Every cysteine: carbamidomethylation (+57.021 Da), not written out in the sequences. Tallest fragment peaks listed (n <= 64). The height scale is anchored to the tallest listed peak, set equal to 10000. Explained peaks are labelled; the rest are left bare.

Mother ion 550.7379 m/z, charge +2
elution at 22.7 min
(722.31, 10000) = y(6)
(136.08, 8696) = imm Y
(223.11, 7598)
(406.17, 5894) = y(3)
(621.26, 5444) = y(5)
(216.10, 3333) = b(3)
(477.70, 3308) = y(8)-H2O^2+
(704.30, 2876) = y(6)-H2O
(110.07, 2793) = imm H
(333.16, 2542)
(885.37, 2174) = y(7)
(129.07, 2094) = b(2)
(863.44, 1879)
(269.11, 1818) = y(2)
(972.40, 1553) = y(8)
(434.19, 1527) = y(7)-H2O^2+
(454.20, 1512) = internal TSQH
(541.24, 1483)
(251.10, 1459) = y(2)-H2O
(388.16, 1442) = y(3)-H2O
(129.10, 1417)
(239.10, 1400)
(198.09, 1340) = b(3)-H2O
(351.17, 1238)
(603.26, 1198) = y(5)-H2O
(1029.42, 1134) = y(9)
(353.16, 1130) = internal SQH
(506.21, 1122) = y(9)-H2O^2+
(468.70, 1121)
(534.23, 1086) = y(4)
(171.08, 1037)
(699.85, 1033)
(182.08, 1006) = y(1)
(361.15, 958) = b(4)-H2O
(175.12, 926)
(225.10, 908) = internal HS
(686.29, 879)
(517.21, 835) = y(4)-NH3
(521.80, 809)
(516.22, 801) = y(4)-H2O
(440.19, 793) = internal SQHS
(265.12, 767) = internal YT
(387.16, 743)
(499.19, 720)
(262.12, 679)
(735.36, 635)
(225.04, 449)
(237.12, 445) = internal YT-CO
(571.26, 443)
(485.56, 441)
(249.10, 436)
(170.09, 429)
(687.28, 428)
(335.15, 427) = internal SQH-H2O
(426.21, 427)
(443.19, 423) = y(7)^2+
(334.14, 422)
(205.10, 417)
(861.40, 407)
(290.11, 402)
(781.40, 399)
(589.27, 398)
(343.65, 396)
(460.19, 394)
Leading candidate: AGSYTSQHSY (0.99)
Mods: none; Error: +3.8 ppm; Protein match: V-set and immunoglobulin domain-containing protein 8 (VSIG8, P0DPA2); Position in protein: 192-201; Protein's organism: Homo sapiens; Measured neutral mass: 1099.461 Da; Residues whose order the peaks leave open: none

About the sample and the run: The biological material was derived from Homo sapiens. Fragmentation by HCD.